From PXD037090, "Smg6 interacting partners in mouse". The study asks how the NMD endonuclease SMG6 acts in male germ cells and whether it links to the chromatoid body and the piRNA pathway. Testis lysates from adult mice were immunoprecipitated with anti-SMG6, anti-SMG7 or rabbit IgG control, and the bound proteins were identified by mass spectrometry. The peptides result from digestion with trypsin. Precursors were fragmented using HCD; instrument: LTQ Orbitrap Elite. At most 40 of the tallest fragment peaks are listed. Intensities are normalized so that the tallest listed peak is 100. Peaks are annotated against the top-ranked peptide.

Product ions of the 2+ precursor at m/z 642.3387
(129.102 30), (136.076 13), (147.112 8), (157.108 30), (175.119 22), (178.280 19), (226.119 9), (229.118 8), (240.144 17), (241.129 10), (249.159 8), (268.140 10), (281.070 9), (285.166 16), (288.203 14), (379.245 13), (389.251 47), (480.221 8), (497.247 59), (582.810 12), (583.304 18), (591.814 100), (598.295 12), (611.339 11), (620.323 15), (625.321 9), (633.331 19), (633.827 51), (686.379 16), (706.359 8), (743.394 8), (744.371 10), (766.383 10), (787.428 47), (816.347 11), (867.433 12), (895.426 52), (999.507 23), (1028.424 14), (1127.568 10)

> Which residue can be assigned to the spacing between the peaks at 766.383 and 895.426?
The interval measures 129.043 and matches glutamate (E), residue mass 129.043.

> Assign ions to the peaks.
389.251 (y3 +LRT), 686.379 (y6 +PAE), 787.428 (y7 +T), 999.507 (y9 +PD), 1127.568 (y10 +Q), 285.166 (b2 +RQ), 497.247 (b4 +PD), 598.295 (b5 +T), 766.383 (b7 +PA), 895.426 (b8 +E), 582.810 (b10^2 +LR), 268.140 (b2-NH3), 480.221 (b4-NH3), 867.433 (a8), 633.331 (precursor-H2O^2), 633.827 (precursor-NH3^2), 226.119 (int(QP))

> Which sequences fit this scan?
RQPDTPAELRT - high

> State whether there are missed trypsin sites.
Yes: after R1 and R10 (2 in all).

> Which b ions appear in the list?
b2, b4, b5, b7, b8 and b10.

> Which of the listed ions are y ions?
y3, y6, y7, y9 and y10.